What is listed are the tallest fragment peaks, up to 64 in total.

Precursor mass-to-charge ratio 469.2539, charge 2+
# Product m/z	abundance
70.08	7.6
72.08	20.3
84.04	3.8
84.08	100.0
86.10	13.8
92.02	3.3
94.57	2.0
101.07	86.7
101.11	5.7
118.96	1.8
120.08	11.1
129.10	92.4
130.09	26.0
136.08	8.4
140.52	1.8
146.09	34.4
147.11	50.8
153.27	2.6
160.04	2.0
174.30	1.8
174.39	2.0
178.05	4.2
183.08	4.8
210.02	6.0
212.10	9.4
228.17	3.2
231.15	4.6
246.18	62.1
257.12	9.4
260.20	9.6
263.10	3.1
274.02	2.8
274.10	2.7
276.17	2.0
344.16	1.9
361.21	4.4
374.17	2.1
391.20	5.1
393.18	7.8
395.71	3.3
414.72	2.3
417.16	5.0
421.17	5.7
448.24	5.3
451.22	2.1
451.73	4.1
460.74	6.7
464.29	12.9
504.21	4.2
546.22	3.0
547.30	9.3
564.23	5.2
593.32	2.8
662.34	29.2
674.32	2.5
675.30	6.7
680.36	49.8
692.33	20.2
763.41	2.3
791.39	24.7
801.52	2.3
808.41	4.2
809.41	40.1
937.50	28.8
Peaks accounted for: 72.08 is Imm-V, 84.08 is Imm-K-NH3, 101.11 is a1, 120.08 is Imm-F, 129.10 is y1-H2O, 130.09 is y1-NH3, 147.11 is y1, 228.17 is y2-H2O, 246.18 is y2, 276.17 is b2, 361.21 is y3, 374.17 is b3-NH3, 391.20 is b3, 417.16 is internal DVSD, 448.24 is y4, 460.74 is prec-NH3^2, 547.30 is y5, 662.34 is y6, 674.32 is b6-H2O, 675.30 is b6-NH3, 692.33 is b6, 791.39 is b7, 809.41 is y7, 937.50 is prec
Candidate peptides:
  KFDVSDVK	0.99
PTMs: none | Chemical formula: C42H68N10O14 | Precursor mass error: +1.7 ppm | Bonds covered: 7 of 7 | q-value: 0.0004 | Neutral mass: 936.493 Da

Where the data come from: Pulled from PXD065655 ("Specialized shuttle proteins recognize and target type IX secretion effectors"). Organism(s): Flavobacterium johnsoniae. Cells cross-linked with DSSO, lysed in DDM, anti-GFP agarose pull-down, short SDS-PAGE stacking, in-gel trypsin digest; nanoLC C18 50 cm, Q Exactive Plus, data-dependent top-10 HCD, label-free quantification. Sample conditions: strain: CJ1827 (streptomycin-resistant derivative of ATCC 17061); material: cell lysate; medium: Casitone Yeast Extract (CYE); extract: anti-GFP co-immunoprecipitation after DSSO cross-linking. Digested with trypsin. Acquired on Q Exactive Plus. These are deconvoluted peaks, so an ion of higher charge, the precursor included, can appear at its 1+ m/z.